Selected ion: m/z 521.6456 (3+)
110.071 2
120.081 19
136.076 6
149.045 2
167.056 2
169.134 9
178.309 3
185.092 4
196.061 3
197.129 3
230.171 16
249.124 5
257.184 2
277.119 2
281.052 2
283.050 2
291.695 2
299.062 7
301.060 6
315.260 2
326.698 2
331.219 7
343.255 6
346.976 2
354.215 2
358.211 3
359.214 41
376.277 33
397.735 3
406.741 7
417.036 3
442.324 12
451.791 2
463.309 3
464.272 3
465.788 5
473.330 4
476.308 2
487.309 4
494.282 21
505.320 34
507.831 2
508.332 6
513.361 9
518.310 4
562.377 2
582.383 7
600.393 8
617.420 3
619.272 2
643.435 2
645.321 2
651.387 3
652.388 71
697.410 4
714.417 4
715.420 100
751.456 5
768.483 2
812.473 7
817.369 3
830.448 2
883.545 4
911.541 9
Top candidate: [+229.1629]-LVASDPVFEK[+229.1629]
Confidence: 0.99
Modifications: a TMT 6/10/11-plex tag on the N-terminus and a TMT 6/10/11-plex tag on K10
Chemical formula: C67[13C]8H121N13[15N]2O20
Error: +1.8 ppm
Cleavages seen: 9 of 9
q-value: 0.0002
Observed mass: 1561.915 Da
Stretches of unproven order: none
Annotated peaks: b(5) (715.42) | y(3) (652.39) | y(2) (505.32) | y(1) (376.28) | immonium F (120.08) | intact tag (230.17) | b(2) (442.32) | b(3) (513.36) | b(7) (911.54) | internal PV-CO (169.13) | b(4) (600.39) | b(4)-H2O (582.38) | b(6) (812.47) | b(1) (343.26) | y(4) (751.46) | internal FE-CO (249.12) | b(5)-H2O (697.41) | y(2)-H2O (487.31) | a(7) (883.55) | internal PV (197.13) | internal FE (277.12) | y(3)^2+ (326.70) | a(1) (315.26)

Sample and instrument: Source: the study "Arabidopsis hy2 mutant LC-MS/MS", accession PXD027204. Material from Arabidopsis thaliana was analysed. Protein cleavage by trypsin. The mass spectrometer used was Orbitrap Fusion Lumos, with HCD as the fragmentation method.